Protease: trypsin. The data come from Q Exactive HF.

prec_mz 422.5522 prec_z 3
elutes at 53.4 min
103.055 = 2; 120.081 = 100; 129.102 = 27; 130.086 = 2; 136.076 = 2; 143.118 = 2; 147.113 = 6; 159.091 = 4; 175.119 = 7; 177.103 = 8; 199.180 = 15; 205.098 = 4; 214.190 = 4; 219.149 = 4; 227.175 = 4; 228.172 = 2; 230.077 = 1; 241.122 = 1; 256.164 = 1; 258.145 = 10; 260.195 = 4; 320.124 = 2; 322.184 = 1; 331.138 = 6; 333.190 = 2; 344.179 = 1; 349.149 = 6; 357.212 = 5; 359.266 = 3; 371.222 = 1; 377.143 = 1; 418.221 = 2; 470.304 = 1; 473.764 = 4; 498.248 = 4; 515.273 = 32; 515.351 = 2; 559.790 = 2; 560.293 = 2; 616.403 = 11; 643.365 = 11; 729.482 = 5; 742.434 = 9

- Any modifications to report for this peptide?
  Negative.

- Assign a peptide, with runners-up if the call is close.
  FGDGFVKPGWR
Est. probability: 0.99

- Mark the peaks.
  120.081  imm(F)
159.091  imm(W)
175.119  y(1)
177.103  a(2)
205.098  b(2)
228.172  int. VK
230.077  int. GDG
258.145  y(4)++
320.124  b(3)
322.184  y(5)++
349.149  a(4)
377.143  b(4)
418.221  y(3)
473.764  y(8)++
498.248  y(4)-NH3
515.273  y(4)
559.790  y(10)++
560.293  y(10)++ iso1
643.365  y(5)
742.434  y(6)